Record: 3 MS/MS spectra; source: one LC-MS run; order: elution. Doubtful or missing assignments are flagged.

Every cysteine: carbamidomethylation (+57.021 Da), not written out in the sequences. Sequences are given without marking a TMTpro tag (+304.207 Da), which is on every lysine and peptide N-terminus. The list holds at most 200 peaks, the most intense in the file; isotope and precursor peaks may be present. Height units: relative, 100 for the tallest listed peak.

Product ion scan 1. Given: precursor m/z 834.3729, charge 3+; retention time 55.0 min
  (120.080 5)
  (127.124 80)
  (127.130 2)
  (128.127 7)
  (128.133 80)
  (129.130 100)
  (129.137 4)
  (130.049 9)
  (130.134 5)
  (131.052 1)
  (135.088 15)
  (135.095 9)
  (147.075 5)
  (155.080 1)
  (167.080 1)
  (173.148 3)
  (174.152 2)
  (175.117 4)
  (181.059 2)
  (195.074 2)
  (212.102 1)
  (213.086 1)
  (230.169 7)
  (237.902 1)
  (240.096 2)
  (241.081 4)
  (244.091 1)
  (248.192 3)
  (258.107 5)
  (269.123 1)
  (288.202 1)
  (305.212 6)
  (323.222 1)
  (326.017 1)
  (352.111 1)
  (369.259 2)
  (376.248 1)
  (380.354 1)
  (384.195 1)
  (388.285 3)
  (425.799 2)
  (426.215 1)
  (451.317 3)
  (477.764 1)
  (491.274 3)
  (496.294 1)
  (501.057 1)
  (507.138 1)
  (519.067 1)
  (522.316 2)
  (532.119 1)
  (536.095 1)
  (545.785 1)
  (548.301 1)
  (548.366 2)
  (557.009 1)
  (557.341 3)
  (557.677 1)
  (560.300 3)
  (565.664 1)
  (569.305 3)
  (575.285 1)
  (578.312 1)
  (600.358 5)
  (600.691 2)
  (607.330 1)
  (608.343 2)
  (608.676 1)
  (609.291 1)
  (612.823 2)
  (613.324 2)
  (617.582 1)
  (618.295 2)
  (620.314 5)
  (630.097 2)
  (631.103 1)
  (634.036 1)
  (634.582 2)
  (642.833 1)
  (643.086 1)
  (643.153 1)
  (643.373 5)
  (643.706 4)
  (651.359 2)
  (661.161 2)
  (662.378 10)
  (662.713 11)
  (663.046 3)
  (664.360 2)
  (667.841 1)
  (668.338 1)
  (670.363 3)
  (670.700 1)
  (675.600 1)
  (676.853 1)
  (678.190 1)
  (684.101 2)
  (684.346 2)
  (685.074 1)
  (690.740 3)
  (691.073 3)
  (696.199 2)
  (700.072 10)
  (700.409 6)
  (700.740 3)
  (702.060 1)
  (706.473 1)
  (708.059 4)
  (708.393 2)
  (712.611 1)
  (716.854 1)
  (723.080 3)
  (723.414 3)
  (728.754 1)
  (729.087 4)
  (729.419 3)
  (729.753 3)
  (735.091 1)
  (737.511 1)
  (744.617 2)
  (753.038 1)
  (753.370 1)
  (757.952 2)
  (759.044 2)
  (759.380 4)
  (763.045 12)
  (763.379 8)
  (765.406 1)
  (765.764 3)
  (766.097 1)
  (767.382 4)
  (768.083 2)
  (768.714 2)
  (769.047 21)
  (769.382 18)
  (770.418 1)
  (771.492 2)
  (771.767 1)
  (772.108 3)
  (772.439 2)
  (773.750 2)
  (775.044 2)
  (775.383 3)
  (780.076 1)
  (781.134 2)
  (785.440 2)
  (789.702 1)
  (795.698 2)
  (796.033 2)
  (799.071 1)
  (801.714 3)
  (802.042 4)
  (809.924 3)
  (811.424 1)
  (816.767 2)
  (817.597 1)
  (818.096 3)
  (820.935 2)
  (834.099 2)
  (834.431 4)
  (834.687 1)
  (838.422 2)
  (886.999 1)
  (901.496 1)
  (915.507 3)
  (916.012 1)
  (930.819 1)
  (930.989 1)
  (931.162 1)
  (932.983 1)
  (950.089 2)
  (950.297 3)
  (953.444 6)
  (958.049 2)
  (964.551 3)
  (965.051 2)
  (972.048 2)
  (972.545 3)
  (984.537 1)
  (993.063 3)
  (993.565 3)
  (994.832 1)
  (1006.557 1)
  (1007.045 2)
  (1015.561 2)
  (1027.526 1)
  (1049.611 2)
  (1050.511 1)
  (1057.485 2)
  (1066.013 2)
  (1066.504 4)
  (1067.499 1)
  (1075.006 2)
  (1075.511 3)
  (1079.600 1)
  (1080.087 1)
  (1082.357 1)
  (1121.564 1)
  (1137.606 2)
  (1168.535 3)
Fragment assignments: 175.117: y1 +R, 376.248: b1 +A, 491.274: b2 +D, 620.314: b3 +E, 767.382: b4 +F, 838.422: b5 +A, 953.444: b6 +D, 1168.535: b8 +QS, 600.358: y5-H3PO4, 618.295: y11-H3PO4(2+), 801.714: precursor-H3PO4(3+), 120.080: F immonium, 305.212: intact tag, 127.124: tag reporter, 127.130: tag reporter, 128.127: tag reporter, 128.133: tag reporter, 129.130: tag reporter, 129.137: tag reporter, 130.134: tag reporter, 802.042: precursor-H3PO4(3+)+i
Leading candidate: ADEFADQSPGNLSS[+79.9663]SS[+79.9663]LRR
ID confidence: long shot, 25%
Alternatives: ADEFADQSPGNLSS[+79.9663]S[+79.9663]SLRR, long shot, 20%; ADEFADQSPGNLS[+79.9663]SSS[+79.9663]LRR, long shot, 15%; ADEFADQSPGNLS[+79.9663]SS[+79.9663]SLRR, long shot, 10%
Too few site-determining ions to place the modification firmly.

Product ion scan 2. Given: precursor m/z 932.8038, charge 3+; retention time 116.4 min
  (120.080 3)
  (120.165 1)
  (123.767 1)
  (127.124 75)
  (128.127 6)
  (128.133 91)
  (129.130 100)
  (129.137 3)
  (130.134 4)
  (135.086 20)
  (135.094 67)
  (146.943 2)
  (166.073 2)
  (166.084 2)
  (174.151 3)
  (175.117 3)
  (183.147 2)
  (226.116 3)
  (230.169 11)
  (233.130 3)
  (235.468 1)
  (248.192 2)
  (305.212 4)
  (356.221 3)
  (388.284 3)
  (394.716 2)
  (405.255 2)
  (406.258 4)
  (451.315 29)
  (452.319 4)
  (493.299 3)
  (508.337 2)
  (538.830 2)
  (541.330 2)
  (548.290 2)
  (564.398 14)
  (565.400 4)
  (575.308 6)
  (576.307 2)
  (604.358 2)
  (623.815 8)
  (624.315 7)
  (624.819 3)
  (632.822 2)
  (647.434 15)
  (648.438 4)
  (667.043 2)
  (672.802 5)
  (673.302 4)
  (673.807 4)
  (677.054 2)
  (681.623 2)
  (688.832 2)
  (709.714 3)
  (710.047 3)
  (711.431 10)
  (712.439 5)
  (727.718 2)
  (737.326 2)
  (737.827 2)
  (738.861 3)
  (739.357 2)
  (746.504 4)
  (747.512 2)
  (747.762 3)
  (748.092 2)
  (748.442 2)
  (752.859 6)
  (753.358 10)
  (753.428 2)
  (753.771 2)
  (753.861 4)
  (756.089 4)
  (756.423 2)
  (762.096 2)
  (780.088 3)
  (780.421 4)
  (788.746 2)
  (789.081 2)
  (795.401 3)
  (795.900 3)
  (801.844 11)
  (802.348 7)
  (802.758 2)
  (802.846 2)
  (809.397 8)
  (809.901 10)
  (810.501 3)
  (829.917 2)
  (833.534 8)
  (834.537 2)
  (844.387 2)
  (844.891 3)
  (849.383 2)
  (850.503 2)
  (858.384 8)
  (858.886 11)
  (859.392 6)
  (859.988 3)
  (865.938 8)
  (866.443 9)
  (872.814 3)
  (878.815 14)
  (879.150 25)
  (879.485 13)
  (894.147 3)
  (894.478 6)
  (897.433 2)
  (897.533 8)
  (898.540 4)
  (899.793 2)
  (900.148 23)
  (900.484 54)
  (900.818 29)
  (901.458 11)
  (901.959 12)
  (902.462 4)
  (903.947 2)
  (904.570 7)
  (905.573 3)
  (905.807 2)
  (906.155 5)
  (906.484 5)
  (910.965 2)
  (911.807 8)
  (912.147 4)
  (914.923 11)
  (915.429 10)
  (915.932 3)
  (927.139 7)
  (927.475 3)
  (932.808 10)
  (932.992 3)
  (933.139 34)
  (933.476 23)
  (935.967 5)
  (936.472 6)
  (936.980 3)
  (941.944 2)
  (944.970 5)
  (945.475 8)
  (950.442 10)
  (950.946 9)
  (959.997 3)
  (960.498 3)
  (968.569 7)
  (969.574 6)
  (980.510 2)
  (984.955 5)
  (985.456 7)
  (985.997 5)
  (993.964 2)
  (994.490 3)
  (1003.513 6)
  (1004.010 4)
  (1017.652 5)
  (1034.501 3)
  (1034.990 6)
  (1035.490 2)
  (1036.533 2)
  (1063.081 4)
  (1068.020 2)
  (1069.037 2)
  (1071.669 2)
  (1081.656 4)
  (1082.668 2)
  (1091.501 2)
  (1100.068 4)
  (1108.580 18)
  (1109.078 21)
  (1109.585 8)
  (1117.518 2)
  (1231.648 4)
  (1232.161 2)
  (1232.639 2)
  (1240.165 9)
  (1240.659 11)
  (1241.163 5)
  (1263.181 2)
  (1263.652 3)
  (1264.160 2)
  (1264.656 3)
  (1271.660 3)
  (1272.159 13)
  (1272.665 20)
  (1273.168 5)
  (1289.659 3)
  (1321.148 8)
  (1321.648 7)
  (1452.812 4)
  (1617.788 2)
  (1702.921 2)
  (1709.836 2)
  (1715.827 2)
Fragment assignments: 451.315: y1 +K, 564.398: y2 +I, 711.431: y3 +M[+15.9949], 356.221: y3(2+), 810.501: y4 +V, 897.533: y5 +S, 968.569: y6 +A, 1081.656: y7 +L, 541.330: y7(2+), 1452.812: y10 +EEI, 672.802: b9(2+), 737.326: b10(2+) +E, 801.844: b11(2+) +E, 858.384: b12(2+) +I, 914.923: b13(2+) +L, 950.442: b14(2+) +A, 993.964: b15(2+) +S, 647.434: y3-CH4SO, 746.504: y4-CH4SO, 833.534: y5-CH4SO, 904.570: y6-CH4SO, 1017.652: y7-CH4SO, 575.308: b3-H3PO4, 394.716: b5-H3PO4(2+), 623.815: b9-H3PO4(2+), 752.859: b11-H3PO4(2+), 1617.788: b12-H3PO4, 809.397: b12-H3PO4(2+), 849.383: b12-H2O(2+), 865.938: b13-H3PO4(2+), 901.458: b14-H3PO4(2+), 941.944: b14-NH3(2+), 944.970: b15-H3PO4(2+), 984.955: b15-H2O(2+), 985.456: b15-NH3(2+), 1034.501: b16-H2O(2+), 1034.990: b16-NH3(2+), 1068.020: b17-H3PO4(2+), 900.148: precursor-H3PO4(3+), 927.139: precursor-NH3(3+), 932.808: precursor(3+), 305.212: intact tag, 127.124: tag reporter, 128.127: tag reporter, 128.133: tag reporter, 129.130: tag reporter, 129.137: tag reporter, 130.134: tag reporter, 452.319: y1+i, 565.400: y2+i, 576.307: b3-H3PO4+i, 624.315: b9-H3PO4(2+)+i, 624.819: b9-H3PO4(2+)+2i, 648.438: y3-CH4SO+i, 673.302: b9(2+)+i, 673.807: b9(2+)+2i, 712.439: y3+i, 737.827: b10(2+)+i, 747.512: y4-CH4SO+i, 753.358: b11-H3PO4(2+)+i, 753.861: b11-H3PO4(2+)+2i, 802.348: b11(2+)+i, 802.846: b11(2+)+2i, 809.901: b12-H3PO4(2+)+i, 834.537: y5-CH4SO+i, 858.886: b12(2+)+i, 859.392: b12(2+)+2i, 866.443: b13-H3PO4(2+)+i, 898.540: y5+i, 900.484: precursor-H3PO4(3+)+i, 900.818: precursor-H3PO4(3+)+2i, 901.959: b14-H3PO4(2+)+i, 902.462: b14-H3PO4(2+)+2i, 905.573: y6-CH4SO+i, 915.429: b13(2+)+i, 915.932: b13(2+)+2i, 927.475: precursor-NH3(3+)+i, 945.475: b15-H3PO4(2+)+i, 950.946: b14(2+)+i, 969.574: y6+i, 1035.490: b16-NH3(2+)+i, 1082.668: y7+i
Leading candidate: S[+79.9663]NSGRELTDEEILASVM[+15.9949]IK
ID confidence: toss-up, 60%
Alternatives: SNS[+79.9663]GRELTDEEILASVM[+15.9949]IK, long shot, 35%
Too few site-determining ions to place the modification firmly.

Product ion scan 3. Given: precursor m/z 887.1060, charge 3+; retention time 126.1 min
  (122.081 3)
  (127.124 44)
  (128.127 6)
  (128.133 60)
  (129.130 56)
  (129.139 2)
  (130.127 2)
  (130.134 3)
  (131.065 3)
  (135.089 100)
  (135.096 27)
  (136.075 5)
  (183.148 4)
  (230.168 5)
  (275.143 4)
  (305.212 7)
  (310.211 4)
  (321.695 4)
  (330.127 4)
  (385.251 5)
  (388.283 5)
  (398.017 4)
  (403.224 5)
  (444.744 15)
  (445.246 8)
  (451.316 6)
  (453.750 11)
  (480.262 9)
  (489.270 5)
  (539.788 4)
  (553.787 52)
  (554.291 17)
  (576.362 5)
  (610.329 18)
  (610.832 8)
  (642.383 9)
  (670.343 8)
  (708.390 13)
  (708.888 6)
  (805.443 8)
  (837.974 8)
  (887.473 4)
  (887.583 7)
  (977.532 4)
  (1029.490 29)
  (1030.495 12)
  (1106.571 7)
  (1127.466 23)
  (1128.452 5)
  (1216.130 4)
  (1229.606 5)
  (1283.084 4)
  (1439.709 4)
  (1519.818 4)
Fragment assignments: 385.251: y3 +PIR, 1127.466: y9, 642.383: b3 +HSL, 321.695: b3(2+), 805.443: b4 +Y, 403.224: b4(2+), 453.750: b5(2+) +T, 977.532: b6 +A, 489.270: b6(2+), 1106.571: b7 +E, 553.787: b7(2+), 610.329: b8(2+) +L, 670.343: y6-H3PO4, 1029.490: y9-H3PO4, 1229.606: y11-H3PO4, 444.744: b5-H2O(2+), 480.262: b6-H2O(2+), 708.390: b10-H2O(2+), 136.075: Y immonium, 305.212: intact tag, 127.124: tag reporter, 128.127: tag reporter, 128.133: tag reporter, 129.130: tag reporter, 129.139: tag reporter, 130.134: tag reporter, 445.246: b5-H2O(2+)+i, 554.291: b7(2+)+i, 610.832: b8(2+)+i, 708.888: b10-H2O(2+)+i, 1030.495: y9-H3PO4+i
Leading candidate: HSLYTAELITVPFDSES[+79.9663]PIR
ID confidence: likely, 75%
Alternatives: HSLYTAELITVPFDS[+79.9663]ESPIR, long shot, 25%
Too few site-determining ions to place the modification firmly.
Protein: ATPase family AAA domain-containing protein 5 (ATAD5, Q96QE3)

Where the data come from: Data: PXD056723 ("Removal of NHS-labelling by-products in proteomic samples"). The study covers Homo sapiens and Bos taurus. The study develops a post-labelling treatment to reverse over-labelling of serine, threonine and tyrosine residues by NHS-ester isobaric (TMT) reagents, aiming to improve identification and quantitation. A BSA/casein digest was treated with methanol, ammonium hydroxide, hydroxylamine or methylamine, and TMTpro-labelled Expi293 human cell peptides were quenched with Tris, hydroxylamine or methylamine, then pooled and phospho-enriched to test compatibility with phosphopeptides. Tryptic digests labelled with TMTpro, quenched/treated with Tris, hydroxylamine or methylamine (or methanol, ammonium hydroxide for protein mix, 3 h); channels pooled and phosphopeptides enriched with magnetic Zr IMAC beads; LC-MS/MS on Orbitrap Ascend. Recorded for this sample: strain: Expi293; material: cell line tryptic peptides; treatment: pooled quench conditions; extract: phosphopeptide enriched (Zr IMAC); pooled channels: Tris, hydroxylamine, methylamine quench. The proteins were cleaved with trypsin. Which instrument and fragmentation? Orbitrap Ascend and HCD.